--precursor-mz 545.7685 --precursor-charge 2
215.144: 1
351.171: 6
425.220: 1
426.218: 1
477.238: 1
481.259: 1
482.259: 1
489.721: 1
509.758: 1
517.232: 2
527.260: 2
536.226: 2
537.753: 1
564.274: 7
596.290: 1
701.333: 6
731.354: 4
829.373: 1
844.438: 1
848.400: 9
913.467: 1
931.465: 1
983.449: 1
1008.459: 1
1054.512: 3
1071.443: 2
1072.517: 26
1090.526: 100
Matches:
1. ELFHSSSGAR, 90%
Theoretical neutral mass: 1089.5203 Da
Error: +1.9 ppm
Intensity explained: 70%
Backbone bonds with an ion: 4 of 9
Annotation: {"precursor": 1090.526, "y8": 848.400, "y6": 564.274, "b6": 701.333, "b6++": 351.171, "b4": 527.260, "y5": 477.238, "b5-H2O": 596.290}

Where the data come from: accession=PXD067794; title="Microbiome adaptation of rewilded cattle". Sampled organism(s): Bos taurus. Cleaved with trypsin. Acquisition instrument: timsTOF Pro.